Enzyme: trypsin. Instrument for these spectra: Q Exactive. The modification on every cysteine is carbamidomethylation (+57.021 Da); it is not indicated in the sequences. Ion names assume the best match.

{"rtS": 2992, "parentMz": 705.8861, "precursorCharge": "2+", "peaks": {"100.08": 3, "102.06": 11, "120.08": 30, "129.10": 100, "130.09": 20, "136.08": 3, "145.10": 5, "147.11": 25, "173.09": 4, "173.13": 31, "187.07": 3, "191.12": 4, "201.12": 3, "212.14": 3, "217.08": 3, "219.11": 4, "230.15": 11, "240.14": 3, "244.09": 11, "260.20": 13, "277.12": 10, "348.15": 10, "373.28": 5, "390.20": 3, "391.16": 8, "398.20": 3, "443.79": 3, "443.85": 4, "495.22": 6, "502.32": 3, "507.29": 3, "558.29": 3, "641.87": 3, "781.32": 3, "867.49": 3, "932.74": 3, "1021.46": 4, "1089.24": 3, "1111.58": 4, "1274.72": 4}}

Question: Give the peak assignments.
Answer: 129.10 = y1-H2O | 120.08 = immonium F | 147.11 = y1 | 130.09 = y1-NH3 | 260.20 = y2 | 102.06 = immonium E | 348.15 = int(EFA) | 391.16 = int(NEF) | 495.22 = int(EFAF) | 373.28 = y3 | 145.10 = a2 | 1021.46 = b9-NH3 | 173.09 = b2 | 398.20 = b4-NH3 | 867.49 = y7 | 390.20 = int(FEI) | 502.32 = y4

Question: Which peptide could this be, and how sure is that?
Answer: ATKNEFAFEIIK
Reliability: 0.99

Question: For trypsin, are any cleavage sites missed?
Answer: Missed cleavage count: 1; located after K3.

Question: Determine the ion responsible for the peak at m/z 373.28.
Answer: m/z 373.28 = y3; the last 3 residues (IIK), charge 1+.

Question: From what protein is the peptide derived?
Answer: Aminotransferase class V-fold PLP-dependent enzyme (FUT82_07715, A0A0B7GV82, Treponema phagedenis), residues 301 to 312.

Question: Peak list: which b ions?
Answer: b2.